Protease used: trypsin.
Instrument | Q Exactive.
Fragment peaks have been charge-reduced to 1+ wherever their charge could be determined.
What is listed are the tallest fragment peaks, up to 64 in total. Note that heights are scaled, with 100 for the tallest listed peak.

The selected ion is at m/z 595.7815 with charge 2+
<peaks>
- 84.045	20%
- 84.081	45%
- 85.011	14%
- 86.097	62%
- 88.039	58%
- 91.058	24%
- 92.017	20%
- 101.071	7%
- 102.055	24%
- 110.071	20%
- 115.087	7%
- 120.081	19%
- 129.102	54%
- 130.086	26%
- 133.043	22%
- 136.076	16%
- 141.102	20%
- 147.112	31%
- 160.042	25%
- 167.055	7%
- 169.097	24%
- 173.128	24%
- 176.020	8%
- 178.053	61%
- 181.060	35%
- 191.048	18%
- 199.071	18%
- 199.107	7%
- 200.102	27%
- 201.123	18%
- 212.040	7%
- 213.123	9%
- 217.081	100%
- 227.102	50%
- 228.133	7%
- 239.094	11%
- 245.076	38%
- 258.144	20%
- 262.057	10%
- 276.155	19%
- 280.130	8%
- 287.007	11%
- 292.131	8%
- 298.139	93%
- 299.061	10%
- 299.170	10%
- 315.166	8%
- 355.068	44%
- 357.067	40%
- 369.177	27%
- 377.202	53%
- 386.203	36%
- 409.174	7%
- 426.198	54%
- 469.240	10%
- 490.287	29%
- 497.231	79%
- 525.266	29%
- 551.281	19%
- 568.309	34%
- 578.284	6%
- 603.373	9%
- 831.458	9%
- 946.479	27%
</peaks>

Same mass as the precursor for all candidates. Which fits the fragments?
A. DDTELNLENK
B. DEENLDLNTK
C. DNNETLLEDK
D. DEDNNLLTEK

Option D, DEDNNLLTEK. Per candidate, the matched b and y ions number 1 for A, 3 for B, 1 for C and 8 for D.

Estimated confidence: near certain, 99%
What each peak is: 84.045 [E-H2O immonium]; 84.081 [K-NH3 immonium]; 86.097 [L/I immonium]; 88.039 [a1]; 102.055 [E immonium]; 129.102 [y1-H2O]; 130.086 [y1-NH3]; 147.112 [y1]; 217.081 [a2]; 245.076 [b2]; 258.144 [y2-H2O]; 276.155 [y2]; 377.202 [y3]; 490.287 [y4]; 603.373 [y5]; 831.458 [y7]; 946.479 [y8]